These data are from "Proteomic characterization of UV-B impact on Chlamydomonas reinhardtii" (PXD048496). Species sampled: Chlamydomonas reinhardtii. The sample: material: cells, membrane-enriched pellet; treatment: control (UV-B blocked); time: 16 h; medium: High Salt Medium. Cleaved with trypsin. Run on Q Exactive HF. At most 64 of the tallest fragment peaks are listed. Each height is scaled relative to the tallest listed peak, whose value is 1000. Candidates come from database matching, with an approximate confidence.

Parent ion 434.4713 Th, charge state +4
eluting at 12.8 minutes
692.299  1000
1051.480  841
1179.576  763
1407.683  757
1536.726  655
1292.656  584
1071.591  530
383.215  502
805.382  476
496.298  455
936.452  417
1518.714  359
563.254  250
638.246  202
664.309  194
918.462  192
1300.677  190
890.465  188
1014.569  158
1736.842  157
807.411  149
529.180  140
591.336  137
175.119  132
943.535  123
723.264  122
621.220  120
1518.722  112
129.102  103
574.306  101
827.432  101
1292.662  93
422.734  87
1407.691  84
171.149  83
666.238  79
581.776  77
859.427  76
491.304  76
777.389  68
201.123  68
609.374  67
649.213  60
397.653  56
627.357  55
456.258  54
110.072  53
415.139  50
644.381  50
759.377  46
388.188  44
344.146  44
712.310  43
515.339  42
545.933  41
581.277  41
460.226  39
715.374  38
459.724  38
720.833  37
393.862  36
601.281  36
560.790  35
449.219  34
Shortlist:
#1 VVEDLKDESEPYRR: 99%
Modified residues: none
Formula: C74H119N21O27
Calculated mass: 1733.8584 Da
Precursor error: -1.3 ppm
Share of listed intensity explained: 37%
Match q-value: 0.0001
From protein: Uncharacterized protein (CHLRE_12g494100v5, A0A2K3D1T9)
Protein positions: 854-867
Organism: Chlamydomonas reinhardtii
Order not fixed by the main ion series: S9-E10, P11-R13
Fragment annotation:
692.299  1000 <?>
1051.480  841 <y8>
1179.576  763 <y9>
1407.683  757 <y11>
1536.726  655 <y12>
1292.656  584 <?>
1071.591  530 <?>
383.215  502 <?>
805.382  476 <?>
496.298  455 <?>
936.452  417 <y7>
1518.714  359 <?>
563.254  250 <?>
638.246  202 <?>
664.309  194 <?>
918.462  192 <?>
1300.677  190 <?>
890.465  188 <?>
1014.569  158 <?>
1736.842  157 <?>
807.411  149 <y6>
529.180  140 <?>
591.336  137 <y4>
175.119  132 <y1>
943.535  123 <?>
723.264  122 <?>
621.220  120 <?>
1518.722  112 <y12-H2O>
129.102  103 <?>
574.306  101 <y4-NH3>
827.432  101 <?>
1292.662  93 <y10>
422.734  87 <?>
1407.691  84 <?>
171.149  83 <a2>
666.238  79 <?>
581.776  77 <y9-NH3²⁺>
859.427  76 <?>
491.304  76 <?>
777.389  68 <?>
201.123  68 <?>
609.374  67 <?>
649.213  60 <?>
397.653  56 <?>
627.357  55 <?>
456.258  54 <?>
110.072  53 <?>
415.139  50 <?>
644.381  50 <?>
759.377  46 <?>
388.188  44 <?>
344.146  44 <int. VED>
712.310  43 <?>
515.339  42 <?>
545.933  41 <y13³⁺>
581.277  41 <?>
460.226  39 <y7-H2O²⁺ M+1>
715.374  38 <?>
459.724  38 <y7-H2O²⁺>
720.833  37 <?>
393.862  36 <y9³⁺>
601.281  36 <?>
560.790  35 <?>
449.219  34 <?>
Looks chimeric with: YRENELLHAR/3 at m/z 434.23, with y3 383.215, y4 496.298, b4 563.254, b5 692.299, b6 805.382, b7 918.462